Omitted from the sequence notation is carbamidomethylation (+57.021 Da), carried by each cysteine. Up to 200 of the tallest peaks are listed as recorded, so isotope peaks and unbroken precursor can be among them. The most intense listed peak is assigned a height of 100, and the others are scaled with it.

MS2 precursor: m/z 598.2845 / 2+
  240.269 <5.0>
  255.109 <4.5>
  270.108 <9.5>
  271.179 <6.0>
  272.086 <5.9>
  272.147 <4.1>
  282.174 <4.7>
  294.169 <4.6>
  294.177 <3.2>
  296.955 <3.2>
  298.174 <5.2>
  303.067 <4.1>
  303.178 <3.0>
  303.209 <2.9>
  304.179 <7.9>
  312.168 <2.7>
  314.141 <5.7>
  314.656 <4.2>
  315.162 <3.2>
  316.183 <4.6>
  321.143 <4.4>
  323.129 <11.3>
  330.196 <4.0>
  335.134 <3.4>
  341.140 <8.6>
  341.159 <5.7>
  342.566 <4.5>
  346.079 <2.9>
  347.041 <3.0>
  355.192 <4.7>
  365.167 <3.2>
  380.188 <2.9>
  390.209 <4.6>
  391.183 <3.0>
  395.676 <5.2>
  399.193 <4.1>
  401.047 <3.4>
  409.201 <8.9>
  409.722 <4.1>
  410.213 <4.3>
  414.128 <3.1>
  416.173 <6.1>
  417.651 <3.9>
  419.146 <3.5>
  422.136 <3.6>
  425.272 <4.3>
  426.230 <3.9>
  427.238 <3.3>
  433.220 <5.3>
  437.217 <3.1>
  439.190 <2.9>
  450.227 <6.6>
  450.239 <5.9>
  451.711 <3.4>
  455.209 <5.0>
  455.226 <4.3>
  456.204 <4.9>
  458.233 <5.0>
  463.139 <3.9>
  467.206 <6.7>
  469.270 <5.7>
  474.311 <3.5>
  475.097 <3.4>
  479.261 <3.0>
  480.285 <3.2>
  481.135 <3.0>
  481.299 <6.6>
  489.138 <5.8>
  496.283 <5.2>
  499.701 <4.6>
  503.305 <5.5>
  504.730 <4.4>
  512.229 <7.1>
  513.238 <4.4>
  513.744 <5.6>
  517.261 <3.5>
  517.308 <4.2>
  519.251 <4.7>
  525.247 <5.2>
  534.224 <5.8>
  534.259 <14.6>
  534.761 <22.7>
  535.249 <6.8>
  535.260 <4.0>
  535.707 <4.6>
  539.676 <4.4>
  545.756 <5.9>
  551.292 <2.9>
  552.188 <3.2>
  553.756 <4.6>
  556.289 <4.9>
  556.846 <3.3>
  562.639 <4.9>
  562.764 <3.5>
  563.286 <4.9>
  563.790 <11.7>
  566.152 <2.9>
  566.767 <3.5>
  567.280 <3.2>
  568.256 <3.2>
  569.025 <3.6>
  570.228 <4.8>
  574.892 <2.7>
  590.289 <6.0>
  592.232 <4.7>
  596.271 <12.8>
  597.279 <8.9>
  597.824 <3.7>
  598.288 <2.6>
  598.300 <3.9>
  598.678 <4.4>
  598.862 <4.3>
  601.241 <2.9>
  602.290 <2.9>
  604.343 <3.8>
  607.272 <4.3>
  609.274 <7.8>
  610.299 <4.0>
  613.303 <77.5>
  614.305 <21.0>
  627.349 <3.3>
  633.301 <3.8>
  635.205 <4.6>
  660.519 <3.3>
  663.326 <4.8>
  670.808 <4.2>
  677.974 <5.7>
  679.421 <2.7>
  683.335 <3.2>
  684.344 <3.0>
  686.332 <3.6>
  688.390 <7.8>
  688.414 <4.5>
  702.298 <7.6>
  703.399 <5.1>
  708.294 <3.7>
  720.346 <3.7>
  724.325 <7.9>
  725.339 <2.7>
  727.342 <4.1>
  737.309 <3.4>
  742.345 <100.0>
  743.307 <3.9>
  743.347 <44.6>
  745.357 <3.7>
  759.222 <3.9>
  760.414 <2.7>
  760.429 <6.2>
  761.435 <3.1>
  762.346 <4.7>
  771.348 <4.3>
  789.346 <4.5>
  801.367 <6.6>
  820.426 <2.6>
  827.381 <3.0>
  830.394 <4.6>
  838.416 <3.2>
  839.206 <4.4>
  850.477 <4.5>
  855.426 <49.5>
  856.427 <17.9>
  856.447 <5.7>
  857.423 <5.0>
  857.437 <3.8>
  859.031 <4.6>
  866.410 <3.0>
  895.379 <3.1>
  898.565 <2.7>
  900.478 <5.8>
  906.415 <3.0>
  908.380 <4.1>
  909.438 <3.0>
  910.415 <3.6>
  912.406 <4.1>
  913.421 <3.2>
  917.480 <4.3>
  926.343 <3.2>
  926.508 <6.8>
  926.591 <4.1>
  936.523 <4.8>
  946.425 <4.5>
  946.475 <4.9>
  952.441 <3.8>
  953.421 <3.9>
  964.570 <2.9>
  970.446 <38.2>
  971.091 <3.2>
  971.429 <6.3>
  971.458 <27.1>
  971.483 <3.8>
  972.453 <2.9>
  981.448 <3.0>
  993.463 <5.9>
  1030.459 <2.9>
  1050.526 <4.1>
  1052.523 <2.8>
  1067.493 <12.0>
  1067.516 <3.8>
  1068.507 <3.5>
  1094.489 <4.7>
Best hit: AGPDLEYFQR
Match confidence: confident, 99%
Calculated mass: 1194.5669 Da
Mass error: -10.4 ppm
Share of listed intensity explained: 40%
Bond coverage: 8 of 9
Precursor neutral mass: 1194.554 Da
What each peak is:
y2 303.18
b4-H2O 323.13
b4 341.14
y3-NH3 433.22
internal YFQ 439.19
y3 450.24
internal PDLE 455.21
y8-H2O²⁺ 525.25
y8²⁺ 534.26
y9-H2O²⁺ 553.76
y9²⁺ 562.76
y4-NH3 596.27
y4-NH3 isotope 597.28
p²⁺ 598.29
y4 613.30
y4 isotope 614.31
y5-H2O 724.33
y5 742.35
y5 isotope 743.35
y6 855.43
y6 isotope 856.43
y6 2nd isotope 857.42
y6 2nd isotope 857.44
y7-H2O 952.44
y7-NH3 953.42
y7 970.45
y7 isotope 971.46
y7 2nd isotope 972.45
y8 1067.49

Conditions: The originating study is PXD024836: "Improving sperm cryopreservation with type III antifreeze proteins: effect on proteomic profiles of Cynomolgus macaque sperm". Sample details: organism: Macaca fascicularis; material: sperm. Digest: trypsin. Which instrument? timsTOF Pro.